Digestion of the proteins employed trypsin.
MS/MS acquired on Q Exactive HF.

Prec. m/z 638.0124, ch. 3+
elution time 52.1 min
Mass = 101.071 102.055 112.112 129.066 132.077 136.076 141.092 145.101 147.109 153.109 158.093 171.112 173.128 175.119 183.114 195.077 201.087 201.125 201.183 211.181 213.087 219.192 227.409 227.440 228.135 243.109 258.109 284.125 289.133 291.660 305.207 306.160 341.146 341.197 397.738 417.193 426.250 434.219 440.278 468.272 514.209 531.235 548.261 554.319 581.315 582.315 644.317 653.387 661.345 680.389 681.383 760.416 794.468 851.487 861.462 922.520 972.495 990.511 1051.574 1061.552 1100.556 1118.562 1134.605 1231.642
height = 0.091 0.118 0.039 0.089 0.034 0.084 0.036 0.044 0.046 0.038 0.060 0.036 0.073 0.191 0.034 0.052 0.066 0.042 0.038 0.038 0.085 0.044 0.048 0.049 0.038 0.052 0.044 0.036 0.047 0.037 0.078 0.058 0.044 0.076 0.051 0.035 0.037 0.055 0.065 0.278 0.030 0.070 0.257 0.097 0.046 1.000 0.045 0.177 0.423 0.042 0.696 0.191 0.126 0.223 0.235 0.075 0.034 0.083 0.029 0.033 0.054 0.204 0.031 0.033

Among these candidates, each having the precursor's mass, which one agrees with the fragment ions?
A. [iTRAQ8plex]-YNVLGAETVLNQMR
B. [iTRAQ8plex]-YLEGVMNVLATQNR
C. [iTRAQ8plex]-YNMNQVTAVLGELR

A: [iTRAQ8plex]-YNVLGAETVLNQMR.

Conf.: 99%
Peak labels: 175.12: y1 | 306.16: y2 | 434.22: y3 | 548.26: y4 | 661.35: y5 | 760.42: y6 | 861.46: y7 | 990.51: y8 | 1061.55: y9 | 1118.56: y10 | 1231.64: y11 | 468.27: b1 | 582.32: b2 | 681.38: b3 | 794.47: b4 | 851.49: b5 | 922.52: b6 | 1051.57: b7 | 158.09: y1-NH3 | 289.13: y2-NH3 | 417.19: y3-NH3 | 531.24: y4-NH3 | 644.32: y5-NH3 | 972.50: y8-H2O | 1100.56: y10-H2O | 1134.61: b8-H2O | 440.28: a1 | 554.32: a2 | 653.39: a3 | 129.07: GA internal | 171.11: LG internal | 173.13: TV-CO internal | 183.11: TV-H2O internal | 201.09: AE internal | 201.13: TV internal | 228.14: LN internal | 243.11: NQ internal | 258.11: GAE internal | 101.07: Imm-Q | 102.06: Imm-E | 136.08: Imm-Y